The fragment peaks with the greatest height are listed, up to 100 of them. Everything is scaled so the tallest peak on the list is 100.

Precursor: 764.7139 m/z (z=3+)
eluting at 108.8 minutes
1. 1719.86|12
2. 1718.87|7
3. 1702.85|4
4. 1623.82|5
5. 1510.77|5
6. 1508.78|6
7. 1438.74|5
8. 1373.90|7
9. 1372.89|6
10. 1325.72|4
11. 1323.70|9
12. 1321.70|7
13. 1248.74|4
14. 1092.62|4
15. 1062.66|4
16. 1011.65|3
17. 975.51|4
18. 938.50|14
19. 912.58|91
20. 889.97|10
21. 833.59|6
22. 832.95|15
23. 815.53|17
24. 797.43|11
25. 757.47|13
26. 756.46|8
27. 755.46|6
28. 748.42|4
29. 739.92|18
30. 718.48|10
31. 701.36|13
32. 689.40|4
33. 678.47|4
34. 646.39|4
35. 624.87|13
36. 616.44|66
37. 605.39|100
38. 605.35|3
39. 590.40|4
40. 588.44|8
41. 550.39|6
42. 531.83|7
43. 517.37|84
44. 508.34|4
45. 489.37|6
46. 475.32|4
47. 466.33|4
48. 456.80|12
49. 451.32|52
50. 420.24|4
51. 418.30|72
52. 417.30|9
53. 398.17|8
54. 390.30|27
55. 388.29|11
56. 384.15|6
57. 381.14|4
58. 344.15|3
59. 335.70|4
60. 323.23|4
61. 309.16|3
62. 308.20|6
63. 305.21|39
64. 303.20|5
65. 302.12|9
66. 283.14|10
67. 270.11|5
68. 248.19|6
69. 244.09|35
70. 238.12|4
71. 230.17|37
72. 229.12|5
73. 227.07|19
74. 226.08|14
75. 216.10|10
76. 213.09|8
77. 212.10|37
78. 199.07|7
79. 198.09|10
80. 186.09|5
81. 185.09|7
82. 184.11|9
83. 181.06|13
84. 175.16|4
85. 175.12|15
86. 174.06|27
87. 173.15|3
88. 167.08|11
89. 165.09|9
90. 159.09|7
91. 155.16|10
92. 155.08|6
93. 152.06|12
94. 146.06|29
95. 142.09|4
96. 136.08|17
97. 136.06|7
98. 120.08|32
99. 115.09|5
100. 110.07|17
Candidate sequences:
- (ac)-MQDPNADTEWNDILRK(tmtpro) | 0.99
Mods: acetylation on the N-terminus and a TMTpro tag on K16 | Elemental formula: C92[13C]7H155N25[15N]2O33S | Calculated mass: 2291.1177 Da | Precursor mass error: +1.0 ppm | Bonds covered: 12 of 15 | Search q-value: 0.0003 | Protein match: Phosducin-like protein 3 (PDCL3, Q9H2J4) | Location: 1-16 | Species: Homo sapiens
Identified fragments: 451.32 [y1 +K(tmtpro)] | 833.59 [y4 +ILR] | 417.30 [y4^2] | 1062.66 [y6 +ND] | 531.83 [y6^2] | 1248.74 [y7 +W] | 624.87 [y7^2] | 689.40 [y8^2 +E] | 739.92 [y9^2 +T] | 797.43 [y10^2 +D] | 832.95 [y11^2 +A] | 889.97 [y12^2 +N] | 938.50 [y13^2 +P] | 174.06 [b1 +(ac)-M] | 302.12 [b2 +Q] | 590.40 [y2-NH3] | 146.06 [a1] | 159.09 [imm W] | 305.21 [cleaved tag]
Probable co-eluting peptide: (tmtpro)-IVVPPLPGK(tmtpro) (2+, m/z 764.51): 508.34 [y2] | 517.37 [b2] | 605.39 [y3] | 616.44 [b3] | 718.48 [y4] | 815.53 [y5] | 912.58 [y6] | 1011.65 [y7]

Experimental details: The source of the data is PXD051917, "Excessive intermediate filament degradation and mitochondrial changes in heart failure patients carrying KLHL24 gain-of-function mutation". The biological material was derived from Homo sapiens. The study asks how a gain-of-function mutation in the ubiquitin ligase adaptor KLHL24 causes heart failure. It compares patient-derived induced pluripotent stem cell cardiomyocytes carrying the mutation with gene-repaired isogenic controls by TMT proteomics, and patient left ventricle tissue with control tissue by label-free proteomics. Digested with trypsin. Fragment spectra were generated by HCD and measured on Orbitrap Exploris 480.